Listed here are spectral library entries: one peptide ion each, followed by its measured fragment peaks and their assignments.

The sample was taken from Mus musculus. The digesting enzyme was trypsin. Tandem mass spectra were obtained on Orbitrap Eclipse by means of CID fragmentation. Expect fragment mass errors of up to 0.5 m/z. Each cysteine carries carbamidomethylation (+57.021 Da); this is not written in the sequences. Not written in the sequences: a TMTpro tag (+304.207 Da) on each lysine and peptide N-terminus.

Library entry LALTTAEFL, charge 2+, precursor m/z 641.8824
200.90 11
233.41 14
260.85 13
279.20 90 y2
302.35 11
344.13 16
348.23 11
358.33 11
385.87 16
390.27 12
403.43 17
408.46 21
418.33 21 b1
429.34 111
435.08 35
438.22 44
451.24 18
484.76 21
491.54 12
493.65 33
500.84 11
502.79 568
503.30 50
504.63 13
514.29 10
531.67 11
537.22 13
548.35 47
549.75 18
550.72 14
556.18 36
559.15 16
562.22 26 y5-H2O
562.76 16
563.55 11
567.90 15
568.47 12
569.42 21
574.48 17
575.54 15
576.26 999
577.17 77
578.98 17
580.34 25 y5
592.91 15
593.95 13
594.97 13
598.06 16
602.20 39
606.11 17
606.73 16
609.04 18
618.90 10
622.10 28
623.97 63
630.01 10
630.48 10
632.61 75
633.47 19
660.01 10
679.63 15
681.29 11
703.37 37 b4
720.53 12
735.59 48
736.69 13
737.19 11
767.74 13
804.53 65 b5
828.27 16
833.21 17
848.53 66
853.95 10
863.38 11
865.44 32 y8
875.42 81 b6
893.25 12
906.68 16
940.20 21
963.66 39
1004.58 301 b7
1005.32 26
1078.44 33
1079.07 20
1095.59 10
1109.78 12
1128.07 14
Probability correct: 99%